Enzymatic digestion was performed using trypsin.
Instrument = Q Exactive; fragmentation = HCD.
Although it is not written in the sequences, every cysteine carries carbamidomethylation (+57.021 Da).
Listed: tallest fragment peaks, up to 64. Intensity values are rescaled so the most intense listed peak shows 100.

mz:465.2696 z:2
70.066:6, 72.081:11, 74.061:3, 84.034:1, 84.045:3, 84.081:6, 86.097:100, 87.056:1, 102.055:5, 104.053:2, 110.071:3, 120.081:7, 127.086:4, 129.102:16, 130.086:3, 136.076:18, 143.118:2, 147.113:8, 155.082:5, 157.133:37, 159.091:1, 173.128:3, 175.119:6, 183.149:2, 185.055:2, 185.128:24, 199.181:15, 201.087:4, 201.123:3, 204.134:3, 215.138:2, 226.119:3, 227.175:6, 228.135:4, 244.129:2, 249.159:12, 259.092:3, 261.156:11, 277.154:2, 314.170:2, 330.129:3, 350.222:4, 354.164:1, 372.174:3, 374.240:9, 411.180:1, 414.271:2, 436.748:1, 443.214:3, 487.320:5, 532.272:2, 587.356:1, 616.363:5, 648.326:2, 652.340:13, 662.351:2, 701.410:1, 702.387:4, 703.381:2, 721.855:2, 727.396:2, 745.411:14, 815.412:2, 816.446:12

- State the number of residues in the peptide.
  8 residues long.

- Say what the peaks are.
  y1+ +K (147.11), y2+ +N (261.16), y3+ +L (374.24), y4+ +I (487.32), y5+ +E (616.36), y6+ +E (745.41), y7+ +A (816.45), b2+ +LA (185.13), b3+ +E (314.17), b4+ +E (443.21), y1-H2O+ (129.10), y1-NH3+ (130.09), y2-NH3+ (244.13), y6-H2O+ (727.40), a2+ (157.13), int(IL-CO) (199.18), int(AE) (201.09), int(IL) (227.18), int(LN) (228.14), int(EE) (259.09), int(AEE) (330.13), int(EEI-H2O) (354.16), int(EEI) (372.17), imm E-H2O (84.05), imm K-NH3 (84.08), imm L/I (86.10), imm N (87.06), imm E (102.06)

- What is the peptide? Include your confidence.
  LAEEILNK 99%

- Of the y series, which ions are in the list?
  y1, y2, y3, y4, y5, y6 and y7.

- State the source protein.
  Laminin subunit beta-1 (PSYICH_LOCUS4601, A0A9P0CS25), residues 1518 to 1525.

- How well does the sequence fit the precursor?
  The calculated m/z comes out at 465.2687, for an error of +1.8 ppm.

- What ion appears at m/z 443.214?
  m/z 443.214 is labelled b4+, which refers to the first 4 residues (LAEE), charge 1+.